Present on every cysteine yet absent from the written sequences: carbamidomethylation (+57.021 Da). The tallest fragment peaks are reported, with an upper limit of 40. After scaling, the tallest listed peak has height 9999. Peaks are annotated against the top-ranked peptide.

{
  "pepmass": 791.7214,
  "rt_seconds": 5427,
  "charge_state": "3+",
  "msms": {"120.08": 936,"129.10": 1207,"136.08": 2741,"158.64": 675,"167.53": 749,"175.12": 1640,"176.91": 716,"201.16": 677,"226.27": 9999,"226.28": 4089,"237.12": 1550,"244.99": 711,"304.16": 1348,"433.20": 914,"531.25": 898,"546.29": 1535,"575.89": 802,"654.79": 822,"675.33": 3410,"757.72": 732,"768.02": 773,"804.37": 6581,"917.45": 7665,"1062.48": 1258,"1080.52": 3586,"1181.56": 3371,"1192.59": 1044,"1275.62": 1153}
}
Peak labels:
mz,ion
175.12,y1
304.16,y2
433.20,y3
546.29,y4
675.33,y5
804.37,y6
917.45,y7
1080.52,y8
1181.56,y9
1192.59,b11
1062.48,b10-NH3
531.25,b10-H2O^2
1275.62,b12-H2O
120.08,imm. F
136.08,imm. Y
Call: LKDSFNEGTSITYLEELEER (0.90)
PTMs: none
Molecular formula: C103H161N25O39
Error: +1.7 ppm
Matched intensity: 62%
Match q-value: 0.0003
Observed mass: 2372.142 Da
Order not shown by the fragments: L1-I11

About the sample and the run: The study covers Synechocystis sp. PCC 6803 and Chlamydomonas reinhardtii. The study identifies interaction partners of the chloroplast protein VIA1 and the thylakoid remodelling factor VIPP1, using FLAG and anti-VIPP1 co-immunoprecipitation with mass spectrometry in Chlamydomonas reinhardtii under standard and high light, in wild type and via1 backgrounds, with bead-only or untagged controls. A FLAG IP of a tagged VIA1 ortholog in Synechocystis sp. PCC 6803 tests conservation. Sample conditions: extract: co-immunoprecipitation eluate, in-gel trypsin digest. Enzymatic digestion was performed using trypsin. Precursors were fragmented using HCD.